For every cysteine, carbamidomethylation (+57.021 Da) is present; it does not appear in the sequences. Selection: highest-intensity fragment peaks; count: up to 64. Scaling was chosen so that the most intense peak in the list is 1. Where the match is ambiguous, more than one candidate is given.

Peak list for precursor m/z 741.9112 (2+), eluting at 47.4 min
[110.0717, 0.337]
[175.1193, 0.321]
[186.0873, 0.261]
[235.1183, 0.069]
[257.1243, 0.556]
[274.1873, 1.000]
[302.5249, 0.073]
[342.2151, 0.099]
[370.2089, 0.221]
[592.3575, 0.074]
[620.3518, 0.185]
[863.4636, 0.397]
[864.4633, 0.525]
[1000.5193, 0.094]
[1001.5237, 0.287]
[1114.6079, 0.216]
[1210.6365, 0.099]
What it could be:
1. ANAILHPYTLDVR | 0.90
Modifications: none; Elemental formula: C67H107N19O19; Monoisotopic mass: 1481.7991 Da; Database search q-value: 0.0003; Neutral mass: 1481.808 Da; Residues whose order the peaks leave open: A1-N2, P7-D11
Matched peaks:
110.0717	imm H
175.1193	y1
186.0873	b2
235.1183	internal HP
257.1243	b3
274.1873	y2
342.2151	a4
370.2089	b4
592.3575	a6
620.3518	b6
863.4636	y7
1000.5193	y8

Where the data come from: The sample was sourced from Microbacterium sp. Sample conditions: strain: HG3. Cleaved with trypsin. Data acquired on Q Exactive HF.